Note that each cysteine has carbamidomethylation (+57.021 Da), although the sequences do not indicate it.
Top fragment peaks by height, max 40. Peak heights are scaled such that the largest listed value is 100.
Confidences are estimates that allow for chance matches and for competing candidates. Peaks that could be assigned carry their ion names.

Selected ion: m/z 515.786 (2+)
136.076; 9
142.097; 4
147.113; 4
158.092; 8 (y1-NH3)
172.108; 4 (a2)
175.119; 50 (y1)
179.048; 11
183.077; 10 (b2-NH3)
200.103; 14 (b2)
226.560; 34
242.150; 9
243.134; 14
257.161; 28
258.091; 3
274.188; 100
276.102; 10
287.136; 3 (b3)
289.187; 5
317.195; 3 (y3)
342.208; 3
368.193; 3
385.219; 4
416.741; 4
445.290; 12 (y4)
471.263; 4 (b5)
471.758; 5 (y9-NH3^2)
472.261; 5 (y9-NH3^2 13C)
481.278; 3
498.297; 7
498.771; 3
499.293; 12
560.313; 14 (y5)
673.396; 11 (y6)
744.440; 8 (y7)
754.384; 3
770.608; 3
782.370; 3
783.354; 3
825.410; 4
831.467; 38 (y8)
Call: AQSAIDKAAR
Certainty: secure
Chemical formula: C42H75N15O15
Matched intensity: 40%
Bond coverage: 7 of 9
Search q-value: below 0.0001
Taxon: Fervidobacterium pennivorans
Observed mass: 1029.557 Da
Cleavage: one end was not made by the enzyme
Residues whose order the peaks leave open: A1-Q2

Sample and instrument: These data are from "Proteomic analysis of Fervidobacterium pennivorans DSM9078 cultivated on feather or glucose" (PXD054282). The specimen is from Fervidobacterium pennivorans DSM 9078. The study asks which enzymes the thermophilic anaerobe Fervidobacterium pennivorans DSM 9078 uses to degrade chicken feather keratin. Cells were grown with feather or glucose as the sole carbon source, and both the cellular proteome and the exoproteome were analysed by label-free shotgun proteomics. Conditions of this sample: strain: DSM 9078; genome: CP003260. Cleaved with trypsin. Spectrometer: Orbitrap Exploris 480.